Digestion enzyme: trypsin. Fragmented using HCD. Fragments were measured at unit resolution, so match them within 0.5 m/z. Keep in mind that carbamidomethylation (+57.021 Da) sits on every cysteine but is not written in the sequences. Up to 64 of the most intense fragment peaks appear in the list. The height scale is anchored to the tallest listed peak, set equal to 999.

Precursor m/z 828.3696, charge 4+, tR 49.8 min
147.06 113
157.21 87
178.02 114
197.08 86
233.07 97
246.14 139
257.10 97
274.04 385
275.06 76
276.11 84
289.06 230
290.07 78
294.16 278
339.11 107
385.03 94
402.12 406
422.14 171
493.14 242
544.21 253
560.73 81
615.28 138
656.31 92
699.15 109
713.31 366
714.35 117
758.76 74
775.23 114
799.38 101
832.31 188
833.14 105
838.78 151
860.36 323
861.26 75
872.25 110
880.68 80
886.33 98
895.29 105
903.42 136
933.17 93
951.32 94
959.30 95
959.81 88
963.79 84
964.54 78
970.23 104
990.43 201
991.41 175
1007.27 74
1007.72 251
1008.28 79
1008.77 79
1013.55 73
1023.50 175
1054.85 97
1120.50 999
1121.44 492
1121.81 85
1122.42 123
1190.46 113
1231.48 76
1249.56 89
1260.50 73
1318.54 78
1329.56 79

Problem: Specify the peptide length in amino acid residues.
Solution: Its length is 29 residues.

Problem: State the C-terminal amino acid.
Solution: That is lysine (K).

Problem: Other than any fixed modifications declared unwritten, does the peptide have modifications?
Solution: None.

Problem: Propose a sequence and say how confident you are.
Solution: LCQLCAGKGTDKCACSNHEPYFGYAGAFK
How sure: 99%
Alternatives: none

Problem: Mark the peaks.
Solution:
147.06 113 y1
157.21 87 unassigned
178.02 114 unassigned
197.08 86 unassigned
233.07 97 unassigned
246.14 139 a2
257.10 97 unassigned
274.04 385 b2
275.06 76 unassigned
276.11 84 y2-H2O
289.06 230 unassigned
290.07 78 unassigned
294.16 278 y2
339.11 107 unassigned
385.03 94 b3-NH3
402.12 406 b3
422.14 171 y4
493.14 242 y5
544.21 253 unassigned
560.73 81 y10++
615.28 138 unassigned
656.31 92 y6
699.15 109 unassigned
713.31 366 y7
714.35 117 y7 isotope
758.76 74 unassigned
775.23 114 y20+++ or a7
799.38 101 unassigned
832.31 188 unassigned
833.14 105 unassigned
838.78 151 unassigned
860.36 323 y8
861.26 75 y8 isotope
872.25 110 unassigned
880.68 80 unassigned
886.33 98 unassigned
895.29 105 unassigned
903.42 136 a8
933.17 93 unassigned
951.32 94 unassigned
959.30 95 unassigned
959.81 88 unassigned
963.79 84 unassigned
964.54 78 unassigned
970.23 104 unassigned
990.43 201 unassigned
991.41 175 unassigned
1007.27 74 unassigned
1007.72 251 unassigned
1008.28 79 unassigned
1008.77 79 unassigned
1013.55 73 unassigned
1023.50 175 y9
1054.85 97 unassigned
1120.50 999 y10
1121.44 492 y10 isotope
1121.81 85 unassigned
1122.42 123 unassigned
1190.46 113 y21++
1231.48 76 y11-H2O
1249.56 89 y11
1260.50 73 unassigned
1318.54 78 y24++
1329.56 79 unassigned